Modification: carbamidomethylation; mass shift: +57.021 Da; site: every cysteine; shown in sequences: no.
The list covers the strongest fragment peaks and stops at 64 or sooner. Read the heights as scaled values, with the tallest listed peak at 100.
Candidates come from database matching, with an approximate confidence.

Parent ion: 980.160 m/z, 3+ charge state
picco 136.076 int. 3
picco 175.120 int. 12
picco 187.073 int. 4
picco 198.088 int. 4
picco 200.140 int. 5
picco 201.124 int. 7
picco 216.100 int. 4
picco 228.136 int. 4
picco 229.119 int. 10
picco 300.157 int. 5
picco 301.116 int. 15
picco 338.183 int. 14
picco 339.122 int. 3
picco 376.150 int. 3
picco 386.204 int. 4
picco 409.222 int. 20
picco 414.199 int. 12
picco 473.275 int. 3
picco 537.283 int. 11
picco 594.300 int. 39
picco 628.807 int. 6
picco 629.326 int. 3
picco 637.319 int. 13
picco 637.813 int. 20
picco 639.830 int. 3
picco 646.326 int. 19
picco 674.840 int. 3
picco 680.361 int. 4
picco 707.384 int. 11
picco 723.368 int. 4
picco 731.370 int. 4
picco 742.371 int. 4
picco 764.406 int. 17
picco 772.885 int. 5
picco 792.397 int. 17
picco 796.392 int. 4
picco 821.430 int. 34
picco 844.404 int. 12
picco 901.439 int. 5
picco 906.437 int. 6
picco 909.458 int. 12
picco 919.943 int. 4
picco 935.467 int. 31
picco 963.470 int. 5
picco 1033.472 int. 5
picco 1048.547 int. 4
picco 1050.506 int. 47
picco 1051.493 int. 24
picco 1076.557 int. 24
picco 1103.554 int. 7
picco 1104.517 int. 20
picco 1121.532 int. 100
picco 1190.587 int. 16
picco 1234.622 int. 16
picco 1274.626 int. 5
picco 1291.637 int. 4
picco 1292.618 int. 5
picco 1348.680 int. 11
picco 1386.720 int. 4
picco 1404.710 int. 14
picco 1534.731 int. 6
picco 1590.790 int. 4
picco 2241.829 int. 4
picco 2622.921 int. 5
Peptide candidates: {"DLAGGQHLNGINTLGENIADNGGLGQAYR": "confident, 99%"}
Calculated monoisotopic mass: 2937.4329 Da
Explained intensity: 87%
Bonds covered: 24 of 28
Protein match: Neprilysin (MME, P08473)
Species: Homo sapiens
Neutral mass: 2937.458 Da
Order taken from the database: D1-L2, Q6-L8
Identified fragments:
136.08  imm. Y
175.12  y1+
187.07  int GE
198.09  int NT-H2O
200.14  int LN-CO
201.12  a2+
216.10  int NT
228.14  int LN
229.12  b2+
300.16  b3+
301.12  int GEN
338.18  y2+
386.20  a5+
409.22  y3+
414.20  b5+
537.28  y4+
594.30  y5+
637.32  b13-H2O++
637.81  b13-NH3++
646.33  b13++
674.84  y13++
707.38  y6+
731.37  b15++
764.41  y7+
792.40  b8+
821.43  y8+
844.40  b17-NH3++
906.44  b9+
909.46  b18++
935.47  y9+
963.47  b10+
1033.47  y10-NH3+
1050.51  y10+
1076.56  b11+
1104.52  y11-NH3+
1121.53  y11+
1190.59  b12+
1234.62  y12+
1274.63  b13-NH3+
1291.64  b13+
1292.62  b27-NH3++
1348.68  y13+
1386.72  b14-H2O+
1404.71  b14+
1534.73  y15+
1590.79  b16+

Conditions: Taxon: Homo sapiens. The data were collected using HCD fragmentation.